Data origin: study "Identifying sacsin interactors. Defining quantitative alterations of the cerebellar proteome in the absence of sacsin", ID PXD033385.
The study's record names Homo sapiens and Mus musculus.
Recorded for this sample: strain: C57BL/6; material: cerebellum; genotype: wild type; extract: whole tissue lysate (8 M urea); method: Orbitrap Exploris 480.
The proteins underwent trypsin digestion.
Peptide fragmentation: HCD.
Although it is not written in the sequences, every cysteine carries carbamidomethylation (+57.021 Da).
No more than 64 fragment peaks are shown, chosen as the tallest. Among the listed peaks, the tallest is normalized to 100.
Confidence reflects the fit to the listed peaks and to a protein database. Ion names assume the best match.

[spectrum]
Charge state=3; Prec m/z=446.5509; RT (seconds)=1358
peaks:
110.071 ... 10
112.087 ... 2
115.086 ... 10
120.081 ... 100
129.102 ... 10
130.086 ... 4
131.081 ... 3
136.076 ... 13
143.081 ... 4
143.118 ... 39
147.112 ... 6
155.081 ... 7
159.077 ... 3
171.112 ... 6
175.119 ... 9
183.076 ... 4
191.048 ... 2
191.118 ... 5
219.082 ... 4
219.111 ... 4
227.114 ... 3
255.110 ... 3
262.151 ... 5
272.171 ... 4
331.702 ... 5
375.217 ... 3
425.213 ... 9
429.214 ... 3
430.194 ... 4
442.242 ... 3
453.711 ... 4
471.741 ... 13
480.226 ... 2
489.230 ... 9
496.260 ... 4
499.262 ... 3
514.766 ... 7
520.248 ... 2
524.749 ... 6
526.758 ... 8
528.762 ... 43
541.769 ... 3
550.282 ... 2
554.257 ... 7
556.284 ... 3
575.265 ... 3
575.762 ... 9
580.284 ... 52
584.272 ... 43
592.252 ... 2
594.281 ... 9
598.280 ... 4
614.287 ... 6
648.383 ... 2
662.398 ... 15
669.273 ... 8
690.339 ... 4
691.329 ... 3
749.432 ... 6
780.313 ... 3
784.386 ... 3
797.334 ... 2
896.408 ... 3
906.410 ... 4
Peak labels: y1+ at 175.119, y2+ at 262.151, y3+ at 425.213, y4+ at 554.257, y6+ at 797.334, y7+ at 896.408, y8++ at 526.758, y9++ at 584.272, b2+ at 171.112, b4+ at 442.242, b7+ at 784.386, y6-NH3+ at 780.313, y9-H2O++ at 575.265, y9-NH3++ at 575.762, a2+ at 143.118, DRVQ internal at 499.262, imm. R-NH3 at 112.087, imm. Y at 136.076
Proposed peptide: GLDRVQDEYSR
P(correct): 99%
PTMs: none | Mass error: -4.7 ppm | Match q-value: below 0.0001 | Measured neutral mass: 1336.631 Da | Stretches of unproven order: G1-L2, Q6-D7